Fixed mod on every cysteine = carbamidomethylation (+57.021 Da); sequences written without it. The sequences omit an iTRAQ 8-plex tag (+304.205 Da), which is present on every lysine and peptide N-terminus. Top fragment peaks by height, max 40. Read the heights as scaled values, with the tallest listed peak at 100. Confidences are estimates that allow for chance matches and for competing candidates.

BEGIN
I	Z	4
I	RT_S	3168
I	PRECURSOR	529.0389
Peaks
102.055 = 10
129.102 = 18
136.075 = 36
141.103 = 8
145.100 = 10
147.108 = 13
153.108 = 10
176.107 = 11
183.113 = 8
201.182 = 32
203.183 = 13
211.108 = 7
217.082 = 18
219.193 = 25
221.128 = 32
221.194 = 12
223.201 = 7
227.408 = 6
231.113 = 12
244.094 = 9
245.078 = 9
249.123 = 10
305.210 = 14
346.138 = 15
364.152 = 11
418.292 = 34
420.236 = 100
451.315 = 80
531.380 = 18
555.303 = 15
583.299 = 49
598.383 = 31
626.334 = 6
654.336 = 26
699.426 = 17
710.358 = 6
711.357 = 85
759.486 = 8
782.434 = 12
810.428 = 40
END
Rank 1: DYAGVFTDAGLTFK
Probability: 99%
Elemental formula: C84[13C]14H149N21[15N]2O28 | Mass error: -4.2 ppm | Bond coverage: 8 of 13 | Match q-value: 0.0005 | Precursor neutral mass: 2112.126 Da
Fragment annotation: 136.075 imm(Y), 217.082 TD internal, 221.128 FT-CO internal, 231.113 FT-H2O internal, 249.123 FT internal, 305.210 intact tag, 420.236 b1, 451.315 y1, 555.303 a2, 583.299 b2, 598.383 y2, 626.334 a3, 654.336 b3, 699.426 y3, 711.357 b4, 782.434 a5, 810.428 b5

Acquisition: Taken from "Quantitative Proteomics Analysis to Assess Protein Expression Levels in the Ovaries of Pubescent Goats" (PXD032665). Organism of origin: Capra hircus. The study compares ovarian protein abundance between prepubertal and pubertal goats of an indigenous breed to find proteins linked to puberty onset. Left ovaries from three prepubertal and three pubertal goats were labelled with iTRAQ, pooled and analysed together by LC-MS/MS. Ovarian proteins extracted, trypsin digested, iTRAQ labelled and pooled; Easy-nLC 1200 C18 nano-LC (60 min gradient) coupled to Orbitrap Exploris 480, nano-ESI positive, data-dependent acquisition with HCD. Sample conditions: strain: Anhui white goat; material: ovary; itraq mix: prepubertal and pubertal ovaries. For digestion, trypsin was used.